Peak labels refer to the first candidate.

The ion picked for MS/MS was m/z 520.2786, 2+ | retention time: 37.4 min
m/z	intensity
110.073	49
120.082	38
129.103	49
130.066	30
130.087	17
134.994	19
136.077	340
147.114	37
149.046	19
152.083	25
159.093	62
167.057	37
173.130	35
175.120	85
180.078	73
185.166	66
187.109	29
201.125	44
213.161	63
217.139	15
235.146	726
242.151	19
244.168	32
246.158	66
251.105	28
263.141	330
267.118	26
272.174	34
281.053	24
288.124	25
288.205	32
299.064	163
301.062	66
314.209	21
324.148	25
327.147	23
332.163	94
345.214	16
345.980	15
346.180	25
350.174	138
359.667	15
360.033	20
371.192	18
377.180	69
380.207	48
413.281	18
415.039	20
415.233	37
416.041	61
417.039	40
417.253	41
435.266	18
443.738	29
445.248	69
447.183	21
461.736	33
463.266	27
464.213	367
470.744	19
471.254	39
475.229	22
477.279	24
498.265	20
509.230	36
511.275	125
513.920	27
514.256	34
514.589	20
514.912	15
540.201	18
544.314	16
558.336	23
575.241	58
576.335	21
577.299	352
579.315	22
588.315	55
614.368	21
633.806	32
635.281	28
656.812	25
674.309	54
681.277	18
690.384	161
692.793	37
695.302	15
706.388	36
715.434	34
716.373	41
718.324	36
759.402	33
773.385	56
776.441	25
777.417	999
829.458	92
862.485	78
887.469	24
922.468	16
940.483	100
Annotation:
y1+ +R	175.120
y3+ +SN[+0.9840]	377.180
y4+ +S	464.213
y5+ +L	577.299
y6+ +L	690.384
y7+ +S	777.417
y8+ +Y	940.483
y8++	470.744
b2+ +VY	263.141
b3+ +S	350.174
y4-NH3+	447.183
y7-H2O+	759.402
y7-H2O++	380.207
y8-H2O+	922.468
y8-H2O++	461.736
b3-H2O+	332.163
b4-H2O+	445.248
b5-H2O+	558.336
a2+	235.146
prec-H2O++	511.275
internal-SL-CO	173.130
internal-SL	201.125
internal-YS	251.105
internal-SLL	314.209
immonium Y	136.077
Peptide call: VYSLLSSN[+0.9840]R
ID confidence: very strong
Also possible: none in contention
Elemental formula: C45H74N12O16 | Calculated monoisotopic mass: 1038.5346 Da | Precursor mass error: +7.8 ppm | Matched intensity: 62% | Cleavages seen: 7 of 8 | From protein: Kelch-like protein 22 (KLHL22, Q53GT1) | Neutral mass: 1038.543 Da | Residues the ladder does not order: S7-N8

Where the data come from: Sample: Homo sapiens. Proteins were subjected to digestion with trypsin. The fragments were produced by HCD.